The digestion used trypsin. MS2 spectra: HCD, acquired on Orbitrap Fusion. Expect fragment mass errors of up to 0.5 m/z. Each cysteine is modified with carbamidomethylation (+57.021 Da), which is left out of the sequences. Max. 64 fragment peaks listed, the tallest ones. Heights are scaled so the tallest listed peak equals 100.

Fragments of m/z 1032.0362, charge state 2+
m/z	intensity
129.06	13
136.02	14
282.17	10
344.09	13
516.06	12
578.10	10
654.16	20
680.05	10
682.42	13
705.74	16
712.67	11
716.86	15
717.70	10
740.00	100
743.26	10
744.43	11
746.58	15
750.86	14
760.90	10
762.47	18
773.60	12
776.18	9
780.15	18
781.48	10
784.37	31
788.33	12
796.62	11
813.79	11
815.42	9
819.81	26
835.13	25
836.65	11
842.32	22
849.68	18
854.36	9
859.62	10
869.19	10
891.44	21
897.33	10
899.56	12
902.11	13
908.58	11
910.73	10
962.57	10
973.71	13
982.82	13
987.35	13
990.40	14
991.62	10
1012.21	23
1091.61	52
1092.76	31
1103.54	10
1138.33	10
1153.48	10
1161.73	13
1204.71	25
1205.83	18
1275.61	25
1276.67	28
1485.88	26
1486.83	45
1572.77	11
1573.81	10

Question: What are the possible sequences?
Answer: AYQQSPIAITVEGANIMTR - near certain, 99%

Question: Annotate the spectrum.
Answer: y7 762.47, y8 891.44, y10 1091.61, y11 1204.71, y12 1275.61, y14 1485.88, y15 1572.77, b7 788.33, b8 859.62, y7-H2O 744.43, imm Y 136.02, y10 isotope 1092.76, y11 isotope 1205.83, y15 isotope 1573.81

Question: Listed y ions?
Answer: y7, y8, y10, y11, y12, y14 and y15.

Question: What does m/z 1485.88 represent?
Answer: For m/z 1485.88, the assignment is y14: the last 14 residues (PIAITVEGANIMTR), charge 1+.

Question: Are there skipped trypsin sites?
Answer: None present.

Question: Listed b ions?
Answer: b7 and b8.